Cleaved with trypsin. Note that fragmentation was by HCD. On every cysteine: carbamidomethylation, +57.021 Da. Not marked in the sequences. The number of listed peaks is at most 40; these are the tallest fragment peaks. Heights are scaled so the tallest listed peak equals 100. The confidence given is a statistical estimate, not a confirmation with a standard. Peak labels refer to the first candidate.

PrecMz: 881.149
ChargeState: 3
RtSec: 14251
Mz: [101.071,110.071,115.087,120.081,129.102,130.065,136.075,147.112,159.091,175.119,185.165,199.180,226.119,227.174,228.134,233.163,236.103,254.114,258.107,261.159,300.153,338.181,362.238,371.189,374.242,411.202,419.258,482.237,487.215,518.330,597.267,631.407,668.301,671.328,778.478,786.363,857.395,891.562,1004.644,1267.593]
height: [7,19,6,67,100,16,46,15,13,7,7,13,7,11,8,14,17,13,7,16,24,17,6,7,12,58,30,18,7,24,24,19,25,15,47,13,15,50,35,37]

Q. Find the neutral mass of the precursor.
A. In daltons, 2640.425, from (m/z − 1.00728) × 3.

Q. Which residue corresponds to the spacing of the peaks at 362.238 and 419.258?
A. gap=57.020; residue=glycine (G); residue mass=57.021

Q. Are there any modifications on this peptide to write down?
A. Yep: cyclisation to pyroglutamate on the N-terminus.

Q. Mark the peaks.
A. 147.112 = y(1), 362.238 = y(3), 419.258 = y(4), 518.330 = y(5), 631.407 = y(6), 778.478 = y(7), 891.562 = y(8), 1004.644 = y(9), 411.202 = b(3), 482.237 = b(4), 597.267 = b(5), 668.301 = b(6), 1267.593 = b(11), 129.102 = y(1)-H2O, 199.180 = int LL-CO, 227.174 = int LL, 233.163 = int LF-CO, 258.107 = int ADA, 261.159 = int LF, 300.153 = int LAD, 371.189 = int LADA, 374.242 = int LLF, 487.215 = int KEND, 101.071 = immonium Q, 120.081 = immonium F, 159.091 = immonium W

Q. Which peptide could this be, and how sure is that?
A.
* [Gln->pyro-Glu]-QWLADALKENDPSSVLLFLVGSKK: 99%

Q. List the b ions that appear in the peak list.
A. b3, b4, b5, b6 and b11.

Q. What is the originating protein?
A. Ras-related protein Rab-34 (RAB34, Q9BZG1), residues 145 to 168.